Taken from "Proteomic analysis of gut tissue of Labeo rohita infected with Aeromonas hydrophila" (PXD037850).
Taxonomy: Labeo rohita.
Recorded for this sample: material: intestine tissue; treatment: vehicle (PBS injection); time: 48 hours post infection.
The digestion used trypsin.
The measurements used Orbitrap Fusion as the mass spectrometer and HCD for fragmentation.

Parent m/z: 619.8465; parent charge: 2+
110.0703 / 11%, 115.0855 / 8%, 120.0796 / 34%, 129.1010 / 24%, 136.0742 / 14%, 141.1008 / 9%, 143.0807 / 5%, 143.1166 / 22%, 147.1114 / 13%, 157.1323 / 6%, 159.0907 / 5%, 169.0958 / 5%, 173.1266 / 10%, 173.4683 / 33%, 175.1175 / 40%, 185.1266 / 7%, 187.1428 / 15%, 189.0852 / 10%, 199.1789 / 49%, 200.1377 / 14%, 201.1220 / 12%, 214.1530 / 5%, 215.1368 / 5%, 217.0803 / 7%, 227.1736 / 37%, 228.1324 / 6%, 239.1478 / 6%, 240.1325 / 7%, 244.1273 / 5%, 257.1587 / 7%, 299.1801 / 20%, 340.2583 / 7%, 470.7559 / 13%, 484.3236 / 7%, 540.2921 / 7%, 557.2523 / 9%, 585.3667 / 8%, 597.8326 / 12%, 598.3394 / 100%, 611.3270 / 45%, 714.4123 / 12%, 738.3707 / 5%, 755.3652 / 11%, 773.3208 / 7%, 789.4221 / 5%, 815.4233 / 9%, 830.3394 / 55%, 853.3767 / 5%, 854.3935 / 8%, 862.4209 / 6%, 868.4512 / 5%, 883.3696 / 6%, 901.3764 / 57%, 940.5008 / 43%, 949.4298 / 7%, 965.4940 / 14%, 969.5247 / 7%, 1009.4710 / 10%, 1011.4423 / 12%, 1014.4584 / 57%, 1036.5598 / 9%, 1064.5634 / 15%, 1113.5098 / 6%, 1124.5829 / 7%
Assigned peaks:
115.0855	a1
143.0807	b1
175.1175	y1
257.1587	y2-NH3
299.1801	b2
470.7559	y8^2
484.3236	y4
540.2921	y9-NH3^2
585.3667	y5
611.3270	prec-NH3^2
714.4123	y6
755.3652	b6
940.5008	y8
965.4940	b8
1064.5634	b9
Best candidate: [+43.0058]-VRPEETPLVR
Probability: 75%
Measured neutral mass: 1237.678 Da